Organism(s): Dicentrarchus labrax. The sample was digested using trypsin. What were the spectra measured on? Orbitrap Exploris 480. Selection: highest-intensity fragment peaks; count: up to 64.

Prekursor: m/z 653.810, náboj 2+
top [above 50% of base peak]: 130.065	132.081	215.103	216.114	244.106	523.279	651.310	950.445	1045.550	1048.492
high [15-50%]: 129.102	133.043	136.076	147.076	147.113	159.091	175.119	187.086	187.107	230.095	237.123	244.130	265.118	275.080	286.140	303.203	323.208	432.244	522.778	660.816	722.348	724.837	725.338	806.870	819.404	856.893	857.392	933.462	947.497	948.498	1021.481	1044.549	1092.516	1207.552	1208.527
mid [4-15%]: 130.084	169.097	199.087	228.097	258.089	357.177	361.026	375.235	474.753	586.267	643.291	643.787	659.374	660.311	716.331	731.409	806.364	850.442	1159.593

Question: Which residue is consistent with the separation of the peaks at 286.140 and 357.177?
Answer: The gap equals 71.037 and corresponds to alanine (A), which has a residue mass of 71.037.

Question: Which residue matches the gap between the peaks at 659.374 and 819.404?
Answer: The peaks are 160.030 apart, matching cysteine (C) with carbamidomethylation with residue mass 160.031.

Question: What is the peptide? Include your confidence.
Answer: VDAAMC(+57.02)NIEGVK
Reliability: confident, 99%

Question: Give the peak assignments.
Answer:
mz,ion
129.10,y1-H2O
133.04,immonium C(cam)
147.11,y1
187.11,a2
215.10,b2
286.14,b3
303.20,y3
357.18,b4
432.24,y4
659.37,y6
819.40,y7
950.45,y8
1021.48,y9
1092.52,y10
1207.55,y11
Probable second peptide in the scan: GWTYEC(+57.02)NPPKAPSYER, charge 3, m/z 652.30; its peaks: y1 175.12, b2 244.11, y5 651.31, y6 722.35, y7 850.44, y8 947.50, y9 1044.55